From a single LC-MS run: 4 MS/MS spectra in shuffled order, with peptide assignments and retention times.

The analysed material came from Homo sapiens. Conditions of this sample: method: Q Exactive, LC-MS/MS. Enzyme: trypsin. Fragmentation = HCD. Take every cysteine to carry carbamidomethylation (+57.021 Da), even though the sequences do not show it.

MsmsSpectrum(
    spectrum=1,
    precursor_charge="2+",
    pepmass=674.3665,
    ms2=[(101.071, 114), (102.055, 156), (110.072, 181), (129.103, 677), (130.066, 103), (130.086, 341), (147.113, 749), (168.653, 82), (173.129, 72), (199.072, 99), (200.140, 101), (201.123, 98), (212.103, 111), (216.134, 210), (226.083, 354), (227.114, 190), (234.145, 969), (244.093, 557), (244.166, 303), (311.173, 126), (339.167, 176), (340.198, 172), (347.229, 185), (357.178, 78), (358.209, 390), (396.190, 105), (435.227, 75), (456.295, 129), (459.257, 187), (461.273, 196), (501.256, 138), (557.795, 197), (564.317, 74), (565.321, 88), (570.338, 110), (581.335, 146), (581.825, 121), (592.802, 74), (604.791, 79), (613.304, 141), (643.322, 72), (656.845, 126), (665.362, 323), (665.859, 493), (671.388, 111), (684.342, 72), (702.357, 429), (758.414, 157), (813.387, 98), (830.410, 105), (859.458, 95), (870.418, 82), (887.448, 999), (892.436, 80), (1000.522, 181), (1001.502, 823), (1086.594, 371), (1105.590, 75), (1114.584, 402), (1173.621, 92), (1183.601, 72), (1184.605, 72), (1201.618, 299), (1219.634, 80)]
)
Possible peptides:
1. SRLVNTSENLSK: 99%
Annotation: {"147.11": "y1", "234.15": "y2", "347.23": "y3", "461.27": "y4", "892.44": "y8", "456.30": "b4", "570.34": "b5", "671.39": "b6", "758.41": "b7", "887.45": "b8", "1001.50": "b9", "501.26": "b9++", "1114.58": "b10", "557.80": "b10++", "1201.62": "b11", "129.10": "y1-H2O", "130.09": "y1-NH3", "216.13": "y2-H2O", "1086.59": "y10-H2O", "227.11": "b2-NH3", "340.20": "b3-NH3", "435.23": "b8-H2O++", "1183.60": "b11-H2O", "1184.61": "b11-NH3", "592.80": "b11-NH3++", "1173.62": "a11", "665.36": "p-H2O++", "665.86": "p-NH3++", "173.13": "internal LS-CO", "201.12": "internal LS", "226.08": "internal EN-H2O", "244.09": "internal EN", "339.17": "internal ENL-H2O", "357.18": "internal ENL", "102.06": "imm(E)"}
RT: 60.9 min

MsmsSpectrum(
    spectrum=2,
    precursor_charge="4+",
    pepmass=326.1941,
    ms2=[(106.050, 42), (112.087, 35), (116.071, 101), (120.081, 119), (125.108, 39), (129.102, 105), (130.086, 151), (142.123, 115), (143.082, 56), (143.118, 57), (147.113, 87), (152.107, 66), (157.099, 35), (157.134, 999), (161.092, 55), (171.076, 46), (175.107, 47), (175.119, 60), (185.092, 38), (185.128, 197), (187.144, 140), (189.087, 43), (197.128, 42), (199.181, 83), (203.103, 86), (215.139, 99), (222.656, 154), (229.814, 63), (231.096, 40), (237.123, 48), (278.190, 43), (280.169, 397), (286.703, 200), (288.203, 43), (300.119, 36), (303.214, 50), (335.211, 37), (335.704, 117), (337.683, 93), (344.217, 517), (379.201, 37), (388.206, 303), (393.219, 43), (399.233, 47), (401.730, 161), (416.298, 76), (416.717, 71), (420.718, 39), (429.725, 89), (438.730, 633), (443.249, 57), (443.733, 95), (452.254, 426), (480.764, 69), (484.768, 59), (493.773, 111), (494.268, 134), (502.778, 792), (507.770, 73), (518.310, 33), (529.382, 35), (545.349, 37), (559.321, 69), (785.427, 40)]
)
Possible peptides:
1. AILTTDDRIRK: 99%
Annotation: {"147.11": "y1", "303.21": "y2", "416.30": "y3", "286.70": "y4++", "344.22": "y5++", "229.81": "y5+++", "401.73": "y6++", "452.25": "y7++", "502.78": "y8++", "559.32": "y9++", "185.13": "b2", "443.73": "b8++", "129.10": "y1-H2O", "130.09": "y1-NH3", "278.19": "y4-NH3++", "335.21": "y5-H2O++", "335.70": "y5-NH3++", "785.43": "y6-NH3", "393.22": "y6-NH3++", "443.25": "y7-H2O++", "493.77": "y8-H2O++", "494.27": "y8-NH3++", "157.13": "a2", "175.11": "internal TT-CO", "185.09": "internal TT-H2O", "187.14": "internal LT-CO", "197.13": "internal LT-H2O", "203.10": "internal TT", "215.14": "internal LT", "112.09": "imm(R-NH3)"}
RT: 62.9 min

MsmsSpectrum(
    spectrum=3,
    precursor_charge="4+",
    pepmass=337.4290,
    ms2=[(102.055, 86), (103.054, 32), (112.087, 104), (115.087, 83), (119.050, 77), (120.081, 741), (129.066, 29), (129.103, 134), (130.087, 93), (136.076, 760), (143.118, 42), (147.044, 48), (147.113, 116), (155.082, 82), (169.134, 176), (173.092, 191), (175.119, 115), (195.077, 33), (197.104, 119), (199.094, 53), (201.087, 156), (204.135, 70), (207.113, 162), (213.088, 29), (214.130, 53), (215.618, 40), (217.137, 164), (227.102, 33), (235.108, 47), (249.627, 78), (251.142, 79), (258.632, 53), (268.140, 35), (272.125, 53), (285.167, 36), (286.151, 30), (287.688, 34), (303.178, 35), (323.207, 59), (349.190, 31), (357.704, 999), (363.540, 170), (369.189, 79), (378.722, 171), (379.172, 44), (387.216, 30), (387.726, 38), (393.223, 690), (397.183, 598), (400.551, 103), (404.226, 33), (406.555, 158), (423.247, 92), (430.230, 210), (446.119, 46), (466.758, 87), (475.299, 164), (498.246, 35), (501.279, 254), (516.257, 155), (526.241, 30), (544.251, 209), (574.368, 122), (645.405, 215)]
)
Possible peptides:
1. EERFAGRPTQR: 99%
Annotation: {"175.12": "y1", "303.18": "y2", "404.23": "y3", "501.28": "y4", "251.14": "y4++", "357.70": "y6++", "393.22": "y7++", "466.76": "y8++", "363.54": "y9+++", "406.56": "y10+++", "285.17": "y2-H2O", "286.15": "y2-NH3", "349.19": "y6-NH3++", "397.18": "b3-H2O", "199.09": "b3-H2O++", "544.25": "b4-H2O", "102.06": "a1", "129.07": "internal AG", "214.13": "internal GR", "112.09": "imm(R-NH3)", "120.08": "imm(F)"}
RT: 44.9 min

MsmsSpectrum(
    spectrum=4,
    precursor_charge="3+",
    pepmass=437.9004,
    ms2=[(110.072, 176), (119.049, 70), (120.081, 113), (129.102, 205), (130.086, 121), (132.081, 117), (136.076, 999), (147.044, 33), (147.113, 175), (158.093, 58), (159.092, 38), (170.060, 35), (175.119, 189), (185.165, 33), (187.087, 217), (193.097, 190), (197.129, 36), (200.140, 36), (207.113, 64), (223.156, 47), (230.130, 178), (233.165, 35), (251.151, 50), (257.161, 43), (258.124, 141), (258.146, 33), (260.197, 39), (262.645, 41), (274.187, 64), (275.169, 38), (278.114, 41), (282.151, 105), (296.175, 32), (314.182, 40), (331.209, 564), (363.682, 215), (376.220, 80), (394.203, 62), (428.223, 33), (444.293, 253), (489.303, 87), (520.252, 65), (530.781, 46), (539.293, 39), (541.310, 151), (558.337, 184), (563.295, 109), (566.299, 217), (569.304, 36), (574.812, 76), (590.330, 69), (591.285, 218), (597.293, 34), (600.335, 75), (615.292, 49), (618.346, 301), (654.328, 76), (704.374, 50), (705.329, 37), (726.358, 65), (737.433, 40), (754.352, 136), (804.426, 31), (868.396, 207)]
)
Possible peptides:
1. YAREAYNLGVR: 99%
Annotation: {"175.12": "y1", "274.19": "y2", "331.21": "y3", "444.29": "y4", "558.34": "y5", "539.29": "y9++", "574.81": "y10++", "520.25": "b4", "591.29": "b5", "754.35": "b6", "868.40": "b7", "158.09": "y1-NH3", "257.16": "y2-NH3", "314.18": "y3-NH3", "541.31": "y5-NH3", "704.37": "y6-NH3", "530.78": "y9-NH3++", "566.30": "y10-NH3++", "207.11": "a2", "563.30": "a5", "726.36": "a6", "278.11": "internal YN", "428.22": "internal AREA", "136.08": "imm(Y)"}
RT: 77.8 min